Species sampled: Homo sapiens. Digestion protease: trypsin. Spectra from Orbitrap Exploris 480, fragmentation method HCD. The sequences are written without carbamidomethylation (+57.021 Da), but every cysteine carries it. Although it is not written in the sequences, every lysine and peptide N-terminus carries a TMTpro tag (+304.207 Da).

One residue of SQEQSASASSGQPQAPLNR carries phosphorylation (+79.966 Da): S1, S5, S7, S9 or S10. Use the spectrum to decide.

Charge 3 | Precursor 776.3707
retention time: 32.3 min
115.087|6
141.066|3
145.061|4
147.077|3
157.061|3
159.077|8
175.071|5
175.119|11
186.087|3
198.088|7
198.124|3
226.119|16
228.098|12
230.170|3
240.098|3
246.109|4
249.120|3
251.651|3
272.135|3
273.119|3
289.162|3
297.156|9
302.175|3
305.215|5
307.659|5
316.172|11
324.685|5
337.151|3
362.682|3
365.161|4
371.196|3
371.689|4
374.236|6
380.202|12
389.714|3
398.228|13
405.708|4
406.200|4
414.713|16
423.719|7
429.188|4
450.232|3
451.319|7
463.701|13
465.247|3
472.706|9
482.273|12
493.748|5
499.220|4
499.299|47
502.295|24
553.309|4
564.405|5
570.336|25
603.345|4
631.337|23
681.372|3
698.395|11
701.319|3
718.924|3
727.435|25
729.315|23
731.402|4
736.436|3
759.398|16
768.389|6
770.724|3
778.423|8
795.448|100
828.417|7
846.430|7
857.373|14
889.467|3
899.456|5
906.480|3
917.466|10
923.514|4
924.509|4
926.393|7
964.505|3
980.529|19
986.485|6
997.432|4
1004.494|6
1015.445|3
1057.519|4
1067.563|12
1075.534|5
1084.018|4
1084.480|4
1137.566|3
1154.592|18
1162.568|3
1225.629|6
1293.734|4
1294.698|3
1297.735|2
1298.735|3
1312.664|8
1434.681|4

Modification at S1 explains b3 at 729.315 and b4 at 857.373; modification at S5 does not. S1 accounts for b3 at 729.315, b4 at 857.373 and y13 at 1312.664, which S7 cannot do. b3 at 729.315, b4 at 857.373 and y11 at 1154.592 can be explained by S1 but not by S9. The peptide is S[Phospho]QEQSASASSGQPQAPLNR, with the modification on S1.

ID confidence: 99%
Labelled peaks:
  141.066 SA-H2O internal
  145.061 SG internal
  147.077 SS-CO internal
  157.061 SS-H2O internal
  159.077 SA internal
  175.071 SS internal
  175.119 y1
  186.087 GQ internal
  198.124 QP-CO internal
  226.119 QP internal
  228.098 SAS-H2O internal
  246.109 SAS internal
  272.135 y2-NH3
  273.119 SGQ internal
  289.162 y2
  297.156 PQA internal
  305.215 whole tag
  389.714 y7-NH3++
  398.228 y7++
  482.273 y4-NH3
  499.299 y4
  502.295 b2-H3PO4
  553.309 y5-NH3
  570.336 y5
  631.337 b3-H3PO4
  681.372 y6-NH3
  698.395 y6
  701.319 a3
  729.315 b3
  759.398 b4-H3PO4
  778.423 y7-NH3
  795.448 y7
  846.430 b5-H3PO4
  857.373 b4
  906.480 y8-NH3
  917.466 b6-H3PO4
  923.514 y8
  924.509 y8 isotope
  926.393 b5-H2O
  980.529 y9
  997.432 b6-H2O
  1004.494 b7-H3PO4
  1015.445 b6
  1067.563 y10
  1075.534 b8-H3PO4
  1137.566 y11-NH3
  1154.592 y11
  1162.568 b9-H3PO4
  1225.629 y12
  1312.664 y13
  1434.681 b12-H3PO4